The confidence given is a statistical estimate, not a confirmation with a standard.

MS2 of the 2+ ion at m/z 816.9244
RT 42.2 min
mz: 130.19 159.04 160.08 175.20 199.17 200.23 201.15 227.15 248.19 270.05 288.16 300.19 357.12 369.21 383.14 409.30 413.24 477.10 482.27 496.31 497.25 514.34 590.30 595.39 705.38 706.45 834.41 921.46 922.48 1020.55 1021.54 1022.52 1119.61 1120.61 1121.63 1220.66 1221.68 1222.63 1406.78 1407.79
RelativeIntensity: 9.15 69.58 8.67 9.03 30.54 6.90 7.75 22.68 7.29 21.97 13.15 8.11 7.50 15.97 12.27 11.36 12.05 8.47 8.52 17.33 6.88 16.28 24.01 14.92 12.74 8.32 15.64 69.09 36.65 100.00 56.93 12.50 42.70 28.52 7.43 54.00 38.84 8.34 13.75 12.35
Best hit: LLWTVVSEDIQACR [0.99]
PTMs: none | Molecular formula: C72H117N19O22S | Monoisotopic mass: 1631.8341 Da | Mass error: +0.1 ppm | Share of listed intensity explained: 80% | Backbone bonds with an ion: 10 of 13 | Protein match: Titin (Ttn, A2ASS6) | Organism: Mus musculus | Observed mass: 1631.834 Da
Assigned peaks: immonium W at 159.04; y1 at 175.20; a2 at 199.17; b2 at 227.15; b3 at 413.24; y4 at 477.10; b4-H2O at 496.31; b4-H2O isotope at 497.25; b4 at 514.34; y5 at 590.30; b5-H2O at 595.39; y6 at 705.38; y7 at 834.41; y8 at 921.46; y8 isotope at 922.48; y9 at 1020.55; y9 isotope at 1021.54; y10 at 1119.61; y10 isotope at 1120.61; y11 at 1220.66; y11 isotope at 1221.68; y12 at 1406.78; y12 isotope at 1407.79

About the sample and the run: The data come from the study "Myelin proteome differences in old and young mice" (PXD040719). The sample was sourced from Mus musculus. Enzyme: trypsin. Instrument and fragmentation method: Orbitrap Fusion Lumos, HCD. Fragments were measured at unit resolution, so match them within 0.5 m/z.